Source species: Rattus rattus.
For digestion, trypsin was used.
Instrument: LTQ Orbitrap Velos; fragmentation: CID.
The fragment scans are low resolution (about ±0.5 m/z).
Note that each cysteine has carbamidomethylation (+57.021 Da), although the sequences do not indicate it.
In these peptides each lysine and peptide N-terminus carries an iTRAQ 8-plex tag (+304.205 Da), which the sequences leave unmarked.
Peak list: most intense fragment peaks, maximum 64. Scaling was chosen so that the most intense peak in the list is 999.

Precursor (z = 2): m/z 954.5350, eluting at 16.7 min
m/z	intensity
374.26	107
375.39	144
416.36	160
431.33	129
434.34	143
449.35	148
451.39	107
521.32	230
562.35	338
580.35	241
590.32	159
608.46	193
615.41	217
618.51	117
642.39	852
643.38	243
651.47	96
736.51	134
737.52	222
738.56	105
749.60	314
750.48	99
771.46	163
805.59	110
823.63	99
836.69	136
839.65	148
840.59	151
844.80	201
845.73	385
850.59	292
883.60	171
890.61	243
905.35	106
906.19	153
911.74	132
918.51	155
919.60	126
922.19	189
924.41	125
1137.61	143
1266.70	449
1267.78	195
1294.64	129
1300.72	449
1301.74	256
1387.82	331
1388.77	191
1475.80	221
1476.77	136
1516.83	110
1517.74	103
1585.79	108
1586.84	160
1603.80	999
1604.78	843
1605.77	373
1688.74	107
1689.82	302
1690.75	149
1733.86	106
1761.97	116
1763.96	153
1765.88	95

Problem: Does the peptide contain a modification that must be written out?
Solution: No modification to report.

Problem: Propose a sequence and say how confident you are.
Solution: SESPKEPEQLR, high, 99%

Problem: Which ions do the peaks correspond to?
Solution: [(416.36, "y3"), (521.32, "b2"), (580.35, "a3"), (590.32, "b3-H2O"), (608.46, "b3"), (642.39, "y5"), (643.38, "y5 13C"), (771.46, "y6"), (1137.61, "b5"), (1266.70, "b6"), (1267.78, "b6 13C"), (1300.72, "y8"), (1301.74, "y8 13C"), (1387.82, "y9"), (1388.77, "y9 13C"), (1475.80, "b8-NH3"), (1476.77, "b8-NH3 13C"), (1516.83, "y10"), (1517.74, "y10 13C"), (1733.86, "b10")]

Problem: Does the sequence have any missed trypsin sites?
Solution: The enzyme failed to cut after K5, giving a count of 1.

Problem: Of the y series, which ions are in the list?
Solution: y3, y5, y6, y8, y9 and y10.

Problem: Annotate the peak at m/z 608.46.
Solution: The peak at m/z 608.46 is the ion b3, which here means the first 3 residues (SES), charge 1+.